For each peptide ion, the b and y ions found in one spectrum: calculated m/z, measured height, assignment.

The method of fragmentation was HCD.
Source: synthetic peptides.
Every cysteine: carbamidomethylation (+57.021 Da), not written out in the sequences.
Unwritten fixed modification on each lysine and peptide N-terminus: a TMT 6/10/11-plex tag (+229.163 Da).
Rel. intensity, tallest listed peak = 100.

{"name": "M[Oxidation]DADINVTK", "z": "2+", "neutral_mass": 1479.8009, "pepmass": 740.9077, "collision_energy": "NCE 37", "mzs": [477.323, 376.276, 803.519, 690.435, 989.583, 576.392, 678.297, 1104.610, 492.233, 918.546, 377.206, 905.424, 791.381, 563.270, 1004.492, 402.263], "intensities": [100, 95, 73, 60, 38, 36, 27, 25, 18, 18, 12, 10, 7, 5, 5, 3], "annotation": ["y2", "y1", "y5", "y4", "y7", "y3", "b4", "y8", "b2", "y6", "b1", "b6", "b5", "b3", "b7", "y5^2"]}

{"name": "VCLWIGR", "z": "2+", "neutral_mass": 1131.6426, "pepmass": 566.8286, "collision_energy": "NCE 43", "mzs": [602.353, 489.269, 175.119, 788.433, 329.239, 804.419, 232.140, 531.304, 644.388, 345.224, 901.517], "intensities": [100, 86, 78, 41, 35, 29, 21, 15, 13, 11, 6], "annotation": ["b3", "b2", "y1", "b4", "b1", "y6", "y2", "y4", "y5", "y3", "b5"]}

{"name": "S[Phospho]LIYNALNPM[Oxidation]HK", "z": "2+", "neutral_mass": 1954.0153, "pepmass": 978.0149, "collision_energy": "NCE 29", "mzs": [757.423, 376.276, 513.335, 623.337, 397.169, 871.466, 1198.607, 1332.693, 900.443, 786.400, 971.480, 1169.630, 984.550, 1055.587, 1084.564, 1445.777, 723.392, 510.253], "intensities": [100, 81, 53, 51, 46, 45, 35, 30, 29, 26, 22, 22, 20, 17, 17, 12, 7, 6], "annotation": ["y4", "y1", "y2", "b3", "b1", "y5", "b8", "y9", "b5", "b4", "b6", "y8", "y6", "y7", "b7", "y10", "y10^2", "b2"]}

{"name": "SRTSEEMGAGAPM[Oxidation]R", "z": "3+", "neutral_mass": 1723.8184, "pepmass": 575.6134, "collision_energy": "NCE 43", "mzs": [618.303, 175.119, 460.238, 653.817, 589.787, 395.716, 317.202, 525.758, 237.155, 919.468, 547.266, 287.679, 419.207, 675.324, 331.195, 790.426, 1235.589, 1306.626, 702.343, 1107.530, 210.107, 473.303, 490.244, 1050.509], "intensities": [100, 50, 41, 39, 29, 21, 13, 12, 10, 6, 5, 4, 4, 4, 3, 3, 3, 3, 2, 2, 1, 1, 1, 1], "annotation": ["y6", "y1", "b6^2", "b11^2", "b9^2", "b5^2", "b1", "b7^2", "b2^2", "b6", "y5", "b3^2", "y3", "y7", "b4^2", "b5", "b10", "b11", "b12^2", "b8", "y3^2", "b2", "y4", "b7"]}

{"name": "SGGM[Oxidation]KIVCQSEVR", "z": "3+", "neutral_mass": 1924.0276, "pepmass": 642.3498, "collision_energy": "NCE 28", "mzs": [274.187, 826.431, 175.119, 574.349, 524.815, 875.965, 468.273, 317.202, 618.321, 654.364, 718.394, 877.420, 490.262, 778.351, 374.224], "intensities": [100, 35, 25, 17, 13, 7, 5, 4, 3, 3, 3, 3, 2, 2, 1], "annotation": ["y2", "b11^2", "y1", "b7^2", "b6^2", "b12^2", "b5^2", "b1", "y5", "b8^2", "b9^2", "y7", "y4", "y6", "b2"]}

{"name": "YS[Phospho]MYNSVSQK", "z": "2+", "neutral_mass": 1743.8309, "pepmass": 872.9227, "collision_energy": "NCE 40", "mzs": [376.276, 591.366, 393.234, 504.334, 777.467, 690.435, 891.510, 1054.573], "intensities": [100, 89, 56, 34, 23, 17, 17, 9], "annotation": ["y1", "y3", "b1", "y2", "y5", "y4", "y6", "y7"]}

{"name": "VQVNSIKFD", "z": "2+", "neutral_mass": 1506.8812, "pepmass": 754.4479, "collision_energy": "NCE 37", "mzs": [329.239, 614.395, 457.297, 638.371, 952.530, 757.441, 870.525, 1179.657, 556.366, 838.487, 1051.599, 670.409, 751.455, 687.929], "intensities": [100, 96, 89, 70, 67, 64, 56, 53, 52, 40, 39, 38, 32, 30], "annotation": ["b1", "b7^2", "b2", "y3", "y6", "b5", "b6", "y8", "b3", "y5", "y7", "b4", "y4", "b8^2"]}